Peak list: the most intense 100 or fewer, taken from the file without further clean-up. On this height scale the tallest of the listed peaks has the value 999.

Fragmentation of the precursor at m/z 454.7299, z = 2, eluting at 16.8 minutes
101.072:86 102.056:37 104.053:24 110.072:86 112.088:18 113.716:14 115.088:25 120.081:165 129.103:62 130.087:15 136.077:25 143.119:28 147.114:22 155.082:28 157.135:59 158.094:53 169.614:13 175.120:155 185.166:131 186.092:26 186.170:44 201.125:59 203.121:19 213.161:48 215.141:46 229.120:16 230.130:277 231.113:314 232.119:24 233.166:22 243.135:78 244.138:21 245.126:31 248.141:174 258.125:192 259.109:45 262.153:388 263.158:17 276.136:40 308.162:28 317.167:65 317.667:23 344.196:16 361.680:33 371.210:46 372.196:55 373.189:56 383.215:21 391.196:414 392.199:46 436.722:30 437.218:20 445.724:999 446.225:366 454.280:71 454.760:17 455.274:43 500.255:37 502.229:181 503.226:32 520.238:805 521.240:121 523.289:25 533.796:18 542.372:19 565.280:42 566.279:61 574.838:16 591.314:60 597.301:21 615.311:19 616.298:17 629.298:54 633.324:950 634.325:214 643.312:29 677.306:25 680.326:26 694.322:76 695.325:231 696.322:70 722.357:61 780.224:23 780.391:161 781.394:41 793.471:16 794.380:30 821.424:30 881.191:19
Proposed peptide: QFLEESR
Assignment confidence: secure
Chemical formula: C39H61N11O14
Theoretical neutral mass: 907.4399 Da
Precursor error: +5.8 ppm
Backbone bonds with an ion: 6 of 6
Source protein: Protein-glutamate methylesterase/protein-glutamine glutaminase (cheB, A0A4P6I1W9)
Residues: 115-121
Observed mass: 907.445 Da
Stretches of unproven order: none
Identified fragments: 101.072 a1, 102.056 imm E, 112.088 imm R-NH3, 120.081 imm F, 158.094 y1-NH3, 175.120 y1, 215.141 internal LE-CO, 243.135 internal LE, 244.138 internal LE iso1, 245.126 y2-NH3, 248.141 a2, 258.125 b2-H2O, 259.109 b2-NH3, 262.153 y2, 263.158 y2 iso1, 276.136 b2, 308.162 y5-H2O++, 317.167 y5++, 317.667 y5++ iso1, 371.210 b3-H2O, 372.196 b3-NH3, 373.189 y3-H2O, 391.196 y3, 392.199 y3 iso1, 445.724 p-H2O++, 446.225 p-H2O++ iso1, 500.255 b4-H2O, 502.229 y4-H2O, 520.238 y4, 521.240 y4 iso1, 615.311 y5-H2O, 616.298 y5-NH3, 629.298 b5-H2O, 633.324 y5, 634.325 y5 iso1, 780.391 y6, 781.394 y6 iso1

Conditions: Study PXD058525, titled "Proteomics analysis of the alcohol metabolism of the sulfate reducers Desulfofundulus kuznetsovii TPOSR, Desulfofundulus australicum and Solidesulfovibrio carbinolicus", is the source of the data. Sample conditions: material: cells; genotype: wild type; treatment: electron donor: methanol; dose: 20 mM; medium: sulfate basal medium with cobalt and vitamin B12; time: mid-exponential phase. Digest: trypsin. The mass spectrometer used was Orbitrap Exploris 480, with HCD as the fragmentation method.